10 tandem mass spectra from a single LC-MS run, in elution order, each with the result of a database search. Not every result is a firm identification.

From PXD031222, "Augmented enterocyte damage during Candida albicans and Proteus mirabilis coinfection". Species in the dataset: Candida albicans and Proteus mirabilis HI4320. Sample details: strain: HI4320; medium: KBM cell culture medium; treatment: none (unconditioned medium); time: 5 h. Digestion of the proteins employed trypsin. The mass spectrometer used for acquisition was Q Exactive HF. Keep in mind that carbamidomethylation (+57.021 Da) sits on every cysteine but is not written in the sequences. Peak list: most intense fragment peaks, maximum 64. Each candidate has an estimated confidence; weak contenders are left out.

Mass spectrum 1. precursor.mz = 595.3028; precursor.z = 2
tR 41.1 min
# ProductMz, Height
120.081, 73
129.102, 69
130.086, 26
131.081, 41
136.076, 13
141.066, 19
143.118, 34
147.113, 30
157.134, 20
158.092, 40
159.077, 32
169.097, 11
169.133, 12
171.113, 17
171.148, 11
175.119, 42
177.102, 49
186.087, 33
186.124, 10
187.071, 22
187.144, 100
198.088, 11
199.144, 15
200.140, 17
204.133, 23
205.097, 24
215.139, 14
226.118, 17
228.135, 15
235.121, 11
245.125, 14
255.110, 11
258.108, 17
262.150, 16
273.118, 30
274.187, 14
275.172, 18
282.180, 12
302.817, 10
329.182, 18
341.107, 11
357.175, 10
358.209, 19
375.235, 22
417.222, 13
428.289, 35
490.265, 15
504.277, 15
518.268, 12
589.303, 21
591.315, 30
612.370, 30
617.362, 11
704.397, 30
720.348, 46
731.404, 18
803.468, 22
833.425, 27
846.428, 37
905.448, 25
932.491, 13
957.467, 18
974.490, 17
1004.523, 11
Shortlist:
1. AN(deam)AVIMATGGAGR [90%]
Mods: deamidation on N2 | Calculated monoisotopic mass: 1188.5921 Da | Error: -0.9 ppm | Cleavages seen: 8 of 12
Fragment annotation: 720.35 = y8 | 175.12 = y1 | 158.09 = y1-NH3 | 159.08 = a2 | 833.43 = y9 | 187.07 = b2 | 589.30 = y7 | 329.18 = a4 | 258.11 = b3 | 932.49 = y10 | 417.22 = y5 | 518.27 = y6 | 357.18 = b4

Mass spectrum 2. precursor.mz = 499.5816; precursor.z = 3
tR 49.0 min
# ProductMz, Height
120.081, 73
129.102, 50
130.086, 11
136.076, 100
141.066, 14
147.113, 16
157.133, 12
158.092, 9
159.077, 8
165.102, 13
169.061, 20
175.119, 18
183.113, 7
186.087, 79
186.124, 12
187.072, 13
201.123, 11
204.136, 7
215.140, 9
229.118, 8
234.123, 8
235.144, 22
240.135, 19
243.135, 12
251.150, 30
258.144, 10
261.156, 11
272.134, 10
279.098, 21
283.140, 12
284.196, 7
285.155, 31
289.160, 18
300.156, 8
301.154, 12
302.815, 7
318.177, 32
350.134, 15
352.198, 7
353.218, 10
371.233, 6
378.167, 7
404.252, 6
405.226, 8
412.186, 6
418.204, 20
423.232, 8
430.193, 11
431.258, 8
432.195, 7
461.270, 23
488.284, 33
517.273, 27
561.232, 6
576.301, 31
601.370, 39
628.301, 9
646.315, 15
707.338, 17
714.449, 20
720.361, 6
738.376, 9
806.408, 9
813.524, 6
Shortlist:
1. VYDALEVMN(deam)GKEK [98%]
Mods: deamidation on N9 | Calculated monoisotopic mass: 1495.7228 Da | Error: +0.1 ppm | Cleavages seen: 7 of 12
Fragment annotation: 136.08 = Y immonium | 129.10 = y1-H2O | 576.30 = y5 | 461.27 = y4 | 235.14 = a2 | 707.34 = y6 | 147.11 = y1 | 350.13 = internal-YDA | 301.15 = internal-N(deam)GK | 130.09 = y1-NH3 | 430.19 = internal-N(deam)GKE | 258.14 = y2-H2O | 806.41 = y7 | 300.16 = internal-DAL | 378.17 = b3 | 432.20 = internal-MN(deam)GK | 404.25 = y3

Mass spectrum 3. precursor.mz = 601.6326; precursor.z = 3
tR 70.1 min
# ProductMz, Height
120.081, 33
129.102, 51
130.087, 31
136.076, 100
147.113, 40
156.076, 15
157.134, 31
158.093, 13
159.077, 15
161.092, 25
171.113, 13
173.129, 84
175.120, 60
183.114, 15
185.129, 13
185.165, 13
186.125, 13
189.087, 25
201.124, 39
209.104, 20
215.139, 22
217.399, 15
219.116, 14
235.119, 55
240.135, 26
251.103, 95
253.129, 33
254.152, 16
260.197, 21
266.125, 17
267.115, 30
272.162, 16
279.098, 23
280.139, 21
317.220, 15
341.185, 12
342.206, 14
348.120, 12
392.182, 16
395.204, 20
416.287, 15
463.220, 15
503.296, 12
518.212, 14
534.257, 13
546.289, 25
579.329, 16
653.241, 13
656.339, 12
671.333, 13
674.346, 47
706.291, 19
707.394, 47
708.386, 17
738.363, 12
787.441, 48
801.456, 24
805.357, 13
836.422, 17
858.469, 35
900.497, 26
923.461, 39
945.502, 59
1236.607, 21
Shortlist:
1. TSN(deam)HHQVVIDYLAAHP [45%]
2. anything else [55%]
Fragment annotation: 136.08 = Y immonium | 235.12 = y2-H2O | 253.13 = y2 | 189.09 = b2 | 161.09 = a2 | 395.20 = y4 | 706.29 = b6 | 805.36 = b7

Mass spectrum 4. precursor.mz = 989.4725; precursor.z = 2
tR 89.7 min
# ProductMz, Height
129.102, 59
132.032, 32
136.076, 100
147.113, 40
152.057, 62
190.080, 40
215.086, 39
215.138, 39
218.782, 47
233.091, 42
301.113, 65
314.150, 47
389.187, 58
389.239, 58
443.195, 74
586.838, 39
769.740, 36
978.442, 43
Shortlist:
1. (+26)-MGVEIYSVSTDTHFTHK [35%]
2. anything else [65%]
Fragment annotation: 136.08 = Y immonium | 443.20 = b4 | 129.10 = y1-H2O | 314.15 = b3 | 147.11 = y1 | 215.09 = b2

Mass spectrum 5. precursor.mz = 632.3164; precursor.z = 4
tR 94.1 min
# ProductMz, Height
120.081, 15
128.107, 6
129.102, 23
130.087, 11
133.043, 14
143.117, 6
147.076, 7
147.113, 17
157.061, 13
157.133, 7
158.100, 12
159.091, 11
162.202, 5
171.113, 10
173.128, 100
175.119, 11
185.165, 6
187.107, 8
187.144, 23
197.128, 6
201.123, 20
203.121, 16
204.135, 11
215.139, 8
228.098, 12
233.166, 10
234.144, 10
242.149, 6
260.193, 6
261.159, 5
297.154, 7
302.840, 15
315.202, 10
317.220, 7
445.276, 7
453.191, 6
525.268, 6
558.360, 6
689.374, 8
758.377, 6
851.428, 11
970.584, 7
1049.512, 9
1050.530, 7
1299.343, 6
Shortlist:
1. SISSACSTSAHCIGHAVELIQLGK [90%]
Mods: only the fixed ones | Calculated monoisotopic mass: 2525.2366 Da | Error: -0.1 ppm | Cleavages seen: 7 of 23
Fragment annotation: 173.13 = a2 | 129.10 = y1-H2O | 201.12 = b2 | 147.11 = y1 | 133.04 = C(cam) immonium | 130.09 = y1-NH3 | 204.14 = y2 | 187.11 = y2-NH3 | 317.22 = y3 | 970.58 = y9 | 445.28 = y4 | 558.36 = y5

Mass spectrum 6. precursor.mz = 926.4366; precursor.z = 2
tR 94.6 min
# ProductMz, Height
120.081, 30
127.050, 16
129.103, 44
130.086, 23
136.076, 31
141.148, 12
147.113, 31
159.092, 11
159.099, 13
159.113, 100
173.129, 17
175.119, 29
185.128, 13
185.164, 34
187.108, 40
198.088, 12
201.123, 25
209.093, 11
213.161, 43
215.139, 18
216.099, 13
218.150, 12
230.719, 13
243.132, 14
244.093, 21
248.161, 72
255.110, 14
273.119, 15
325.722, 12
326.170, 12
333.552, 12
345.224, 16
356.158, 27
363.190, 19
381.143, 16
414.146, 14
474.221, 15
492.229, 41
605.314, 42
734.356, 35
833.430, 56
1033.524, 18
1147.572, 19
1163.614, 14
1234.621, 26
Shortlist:
1. SVGN(deam)GAMSNSIVEIEDTK [90%]
Mods: deamidation on N4 | Calculated monoisotopic mass: 1850.8568 Da | Error: +1.0 ppm | Cleavages seen: 11 of 17
Fragment annotation: 159.11 = a2 | 248.16 = y2 | 833.43 = y7 | 129.10 = y1-H2O | 213.16 = internal-IV | 605.31 = y5 | 492.23 = y4 | 187.11 = b2 | 734.36 = y6 | 185.16 = internal-IV-CO | 147.11 = y1 | 1234.62 = y11 | 201.12 = internal-SI | 130.09 = y1-NH3 | 244.09 = internal-N(deam)GA | 363.19 = y3 | 1147.57 = y10 | 1033.52 = y9 | 173.13 = internal-SI-CO | 474.22 = y4-H2O

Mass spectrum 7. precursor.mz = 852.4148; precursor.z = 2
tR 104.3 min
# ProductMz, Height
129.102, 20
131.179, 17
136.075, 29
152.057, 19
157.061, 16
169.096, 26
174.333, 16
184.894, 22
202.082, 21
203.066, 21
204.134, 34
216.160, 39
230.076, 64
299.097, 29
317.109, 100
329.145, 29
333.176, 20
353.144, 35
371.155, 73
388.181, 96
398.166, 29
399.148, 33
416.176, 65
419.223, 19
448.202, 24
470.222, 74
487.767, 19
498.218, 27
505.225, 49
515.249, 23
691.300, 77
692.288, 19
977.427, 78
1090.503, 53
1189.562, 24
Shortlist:
1. SN(deam)NVVVLGTQWGDEGK [70%]
2. SNN(deam)VVVLGTQWGDEGK [30%]
The doubt is over which residue is modified.
Fragment annotation (best match): 317.11 = b3 | 388.18 = a4 | 977.43 = y9 | 691.30 = y6 | 416.18 = b4 | 230.08 = internal-N(deam)N | 1090.50 = y10 | 505.23 = y5 | 204.13 = y2 | 399.15 = b4-NH3 | 329.15 = internal-N(deam)NV | 299.10 = b3-H2O | 398.17 = b4-H2O | 498.22 = b5-NH3 | 448.20 = y4 | 1189.56 = y11 | 515.25 = b5 | 202.08 = internal-N(deam)N-CO | 203.07 = b2 | 333.18 = y3 | 129.10 = y1-H2O

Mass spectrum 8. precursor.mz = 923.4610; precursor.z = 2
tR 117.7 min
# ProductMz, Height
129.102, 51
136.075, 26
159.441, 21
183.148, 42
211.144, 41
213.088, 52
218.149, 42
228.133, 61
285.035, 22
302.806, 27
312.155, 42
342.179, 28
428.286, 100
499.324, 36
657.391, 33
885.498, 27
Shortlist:
1. LNNFN(deam)GNWEVSAAPIAK [75%]
2. LNNFNGN(deam)WEVSAAPIAK [15%]
Fragment annotation (best match): 428.29 = y4 | 228.13 = b2 | 129.10 = y1-H2O | 218.15 = y2 | 183.15 = internal-PI-CO | 211.14 = internal-PI | 499.32 = y5 | 657.39 = y7 | 342.18 = b3 | 885.50 = y9

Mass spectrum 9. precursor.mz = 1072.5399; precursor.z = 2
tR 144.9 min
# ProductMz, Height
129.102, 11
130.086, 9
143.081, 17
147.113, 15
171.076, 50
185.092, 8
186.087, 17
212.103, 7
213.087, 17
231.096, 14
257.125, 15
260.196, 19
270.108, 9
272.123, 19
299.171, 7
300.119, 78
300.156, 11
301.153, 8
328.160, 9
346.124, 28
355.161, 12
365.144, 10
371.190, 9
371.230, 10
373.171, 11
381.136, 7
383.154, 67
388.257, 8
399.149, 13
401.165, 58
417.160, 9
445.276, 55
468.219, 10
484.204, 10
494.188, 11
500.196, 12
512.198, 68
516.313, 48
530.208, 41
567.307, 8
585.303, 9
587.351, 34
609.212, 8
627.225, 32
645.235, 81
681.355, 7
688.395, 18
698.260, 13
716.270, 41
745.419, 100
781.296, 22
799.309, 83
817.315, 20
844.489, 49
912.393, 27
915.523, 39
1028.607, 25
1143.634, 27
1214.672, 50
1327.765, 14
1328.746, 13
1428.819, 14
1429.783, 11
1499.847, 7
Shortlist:
1. (+26)-SGETEDATIADLAVGTAAGQIK [90%]
Mods: an acetaldehyde adduct on the N-terminus | Calculated monoisotopic mass: 2143.0645 Da | Error: +0.4 ppm | Cleavages seen: 20 of 21
Fragment annotation: 745.42 = y8 | 799.31 = b8-H2O | 645.24 = b6 | 300.12 = b3 | 512.20 = b5-H2O | 383.15 = b4-H2O | 401.17 = b4 | 445.28 = y4 | 171.08 = b2 | 1214.67 = y13 | 844.49 = y9 | 516.31 = y5 | 530.21 = b5 | 716.27 = b7 | 915.52 = y10 | 587.35 = y6 | 627.23 = b6-H2O | 346.12 = internal-TED | 1143.63 = y12 | 912.39 = b9-H2O | 1028.61 = y11 | 817.32 = b8 | 272.12 = a3 | 260.20 = y2 | 688.40 = y7 | 143.08 = a2 | 213.09 = internal-ET-H2O | 186.09 = internal-GQ | 147.11 = y1 | 257.13 = internal-AGQ | 231.10 = internal-ET | 1327.77 = y14 | 698.26 = b7-H2O | 129.10 = y1-H2O | 300.16 = internal-IAD | 373.17 = a4 | 371.23 = y3-NH3 | 371.19 = internal-ADLA | 130.09 = y1-NH3 | 417.16 = internal-GETE | 328.16 = internal-AAGQ | 388.26 = y3 | 301.15 = internal-GTAA | 1499.85 = y16 | 299.17 = internal-GQI

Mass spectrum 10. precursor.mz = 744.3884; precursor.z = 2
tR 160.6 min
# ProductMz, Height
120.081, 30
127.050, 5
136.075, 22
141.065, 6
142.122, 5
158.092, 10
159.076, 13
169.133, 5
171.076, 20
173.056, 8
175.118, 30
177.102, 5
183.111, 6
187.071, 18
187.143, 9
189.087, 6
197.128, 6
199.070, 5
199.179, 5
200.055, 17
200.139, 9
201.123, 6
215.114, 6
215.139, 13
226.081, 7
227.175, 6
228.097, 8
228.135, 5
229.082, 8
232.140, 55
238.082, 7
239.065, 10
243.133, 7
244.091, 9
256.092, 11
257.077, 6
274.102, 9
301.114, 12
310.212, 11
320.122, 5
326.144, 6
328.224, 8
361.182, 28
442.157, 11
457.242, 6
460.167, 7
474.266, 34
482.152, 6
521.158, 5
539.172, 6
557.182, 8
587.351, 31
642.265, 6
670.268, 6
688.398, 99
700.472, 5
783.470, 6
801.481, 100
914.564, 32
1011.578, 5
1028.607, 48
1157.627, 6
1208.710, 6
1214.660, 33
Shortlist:
1. GN(deam)TGENLLTLLEGR [95%]
Mods: deamidation on N2 | Calculated monoisotopic mass: 1486.7627 Da | Error: -0.3 ppm | Cleavages seen: 11 of 13
Fragment annotation: 801.48 = y7 | 688.40 = y6 | 232.14 = y2 | 1028.61 = y9 | 474.27 = y4 | 1214.66 = y11 | 914.56 = y8 | 587.35 = y5 | 175.12 = y1 | 361.18 = y3 | 187.07 = internal-GE | 159.08 = internal-TG | 215.14 = internal-LT | 301.11 = internal-GEN | 256.09 = b3-H2O | 310.21 = internal-LLT-H2O | 442.16 = b5-H2O | 158.09 = y1-NH3 | 200.14 = internal-NL-CO | 187.14 = internal-LT-CO | 274.10 = b3 | 244.09 = internal-EN | 328.22 = internal-LLT | 557.18 = b6-NH3 | 173.06 = b2 | 226.08 = internal-EN-H2O | 243.13 = internal-LE | 460.17 = b5 | 257.08 = b3-NH3 | 783.47 = y7-H2O | 227.18 = internal-LL | 670.27 = b7-NH3 | 141.07 = internal-TG-H2O | 215.11 = y2-NH3 | 457.24 = y4-NH3 | 197.13 = internal-LT-H2O | 1011.58 = y9-NH3 | 228.14 = internal-NL | 199.18 = internal-LL-CO